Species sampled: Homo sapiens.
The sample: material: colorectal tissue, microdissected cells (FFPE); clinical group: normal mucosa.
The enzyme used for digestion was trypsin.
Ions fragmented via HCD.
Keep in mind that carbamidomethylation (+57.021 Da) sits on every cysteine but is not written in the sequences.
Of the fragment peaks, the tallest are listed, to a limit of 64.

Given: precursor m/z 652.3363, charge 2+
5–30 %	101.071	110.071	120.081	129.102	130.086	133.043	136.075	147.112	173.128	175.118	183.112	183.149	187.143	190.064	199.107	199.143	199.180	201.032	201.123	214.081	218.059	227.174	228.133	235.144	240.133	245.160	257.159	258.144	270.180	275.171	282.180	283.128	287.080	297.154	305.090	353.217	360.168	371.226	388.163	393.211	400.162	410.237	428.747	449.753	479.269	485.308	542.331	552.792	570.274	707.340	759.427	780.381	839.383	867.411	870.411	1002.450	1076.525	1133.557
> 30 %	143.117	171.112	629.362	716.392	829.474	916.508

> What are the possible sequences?
GLGCSISSGPIQK
Confidence in the match: 0.99

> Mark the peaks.
- 101.071: immonium Q
- 129.102: y1-H2O
- 130.086: y1-NH3
- 133.043: immonium C(cam)
- 143.117: a2
- 147.112: y1
- 171.112: b2
- 173.128: internal SI-CO
- 183.112: internal SI-H2O
- 190.064: internal GC-CO
- 201.123: internal SI
- 218.059: internal GC
- 228.133: b3
- 257.159: y2-H2O
- 258.144: y2-NH3
- 275.171: y2
- 287.080: internal GCS-H2O
- 305.090: internal GCS
- 360.168: a4
- 371.226: y3-NH3
- 388.163: b4
- 449.753: y9-H2O²⁺
- 485.308: y4
- 542.331: y5
- 570.274: b6-H2O
- 629.362: y6
- 716.392: y7
- 829.474: y8
- 916.508: y9
- 1133.557: y11

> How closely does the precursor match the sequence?
m/z calculated: 652.3374. Resulting error: -1.6 ppm.

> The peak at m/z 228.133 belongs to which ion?
m/z 228.133 = b3; the first 3 residues (GLG), charge 1+.

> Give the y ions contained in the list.
y1, y2, y4, y5, y6, y7, y8, y9 and y11.

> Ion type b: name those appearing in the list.
b2, b3 and b4.